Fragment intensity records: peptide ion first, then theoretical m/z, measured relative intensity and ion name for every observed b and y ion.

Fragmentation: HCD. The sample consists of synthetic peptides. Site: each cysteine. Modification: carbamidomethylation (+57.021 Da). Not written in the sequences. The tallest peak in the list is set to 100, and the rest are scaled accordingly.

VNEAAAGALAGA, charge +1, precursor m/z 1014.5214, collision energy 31
214.119/24 "b2+"
331.198/16 "y4+"
343.161/46 "b3+"
414.198/35 "b4+"
485.235/32 "b5+"
530.293/14 "y7+"
556.273/29 "b6+"
613.294/55 "b7+"
684.331/100 "b8+"
797.415/51 "b9+"
868.452/15 "b10+"

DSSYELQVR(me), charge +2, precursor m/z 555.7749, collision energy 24
189.135/10 "y1+"
203.066/18 "b2+"
288.203/16 "y2+"
290.098/11 "b3+"
329.698/1 "y5++"
411.229/14 "y6++"
416.262/40 "y3+"
453.162/5 "b4+"
454.745/17 "y7++"
498.261/3 "y8++"
529.346/75 "y4+"
582.204/12 "b5+"
658.388/100 "y5+"
695.288/5 "b6+"
821.452/51 "y6+"
823.347/1 "b7+"
908.484/37 "y7+"
922.415/1 "b8+"

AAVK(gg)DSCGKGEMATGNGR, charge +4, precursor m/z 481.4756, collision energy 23
143.081/15 "b2+"
202.106/4 "y4++"
232.140/6 "y2+"
242.150/8 "b3+"
252.630/40 "y5++"
288.148/4 "y6++"
346.183/12 "y3+"
403.205/90 "y4+"
450.204/5 "b12+++"
484.288/7 "b4+"
504.252/100 "y5+"
507.566/10 "b14+++"
539.259/8 "y11++"
561.251/12 "y15+++"
575.290/19 "y6+"
594.274/37 "y16+++"
599.315/4 "b5+"
609.283/54 "b11++"
617.953/9 "y17+++"
619.274/5 "y12++"
674.803/77 "b12++"
686.347/4 "b6+"
710.321/65 "b13++"
720.304/6 "y14++"

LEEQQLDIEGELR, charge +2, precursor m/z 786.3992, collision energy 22
175.119/12 "y1+"
243.134/38 "b2+"
288.203/19 "y2+"
372.177/21 "b3+"
417.246/5 "y3+"
474.267/42 "y4+"
500.235/23 "b4+"
536.785/3 "y9++"
600.815/13 "y10++"
603.310/55 "y5+"
628.294/31 "b5+"
665.336/40 "y11++"
716.394/32 "y6+"
729.857/8 "y12++"
741.378/27 "b6+"
831.421/100 "y7+"
856.405/18 "b7+"
944.505/74 "y8+"
969.489/18 "b8+"
1072.563/57 "y9+"
1098.531/11 "b9+"
1200.622/19 "y10+"
1284.595/7 "b11+"
1329.664/24 "y11+"
1397.679/4 "b12+"

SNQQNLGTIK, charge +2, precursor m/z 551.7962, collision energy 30
147.113/60 "y1+"
202.082/68 "b2+"
260.197/31 "y2+"
330.141/26 "b3+"
361.245/25 "y3+"
418.266/97 "y4+"
451.259/20 "y8++"
458.199/5 "b4+"
508.280/6 "y9++"
531.350/36 "y5+"
645.393/100 "y6+"
685.326/7 "b6+"
773.452/93 "y7+"
901.510/72 "y8+"

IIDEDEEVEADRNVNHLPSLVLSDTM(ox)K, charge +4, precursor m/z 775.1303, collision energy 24
227.175/22 "b2+"
342.202/4 "b3+"
395.196/3 "y3+"
553.792/12 "y10++"
597.255/4 "y5+"
610.334/1 "y11++"
626.954/3 "b16+++"
664.648/7 "b17+++"
710.339/4 "y6+"
795.069/1 "y21+++"
809.407/1 "y7+"
876.425/4 "y23+++"
919.440/9 "y24+++"
939.927/9 "b16++"
957.782/100 "y25+++"
995.477/18 "y26+++"
996.469/21 "b17++"
1106.576/27 "y10+"
1194.588/1 "b21++"

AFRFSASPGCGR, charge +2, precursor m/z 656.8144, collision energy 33
175.119/60 "y1+"
219.113/29 "b2+"
232.140/14 "y2+"
375.214/40 "b3+"
546.245/65 "y5+"
547.762/26 "y10++"
633.277/45 "y6+"
704.314/32 "y7+"
767.383/78 "b7+"
791.346/69 "y8+"
921.458/41 "b9+"
938.415/100 "y9+"
1138.510/21 "b11+"

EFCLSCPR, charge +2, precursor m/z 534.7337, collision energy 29
175.119/9 "y1+"
272.172/34 "y2+"
277.118/6 "b2+"
396.678/11 "y6++"
432.202/31 "y3+"
437.149/9 "b3+"
519.234/100 "y4+"
632.318/63 "y5+"
792.349/55 "y6+"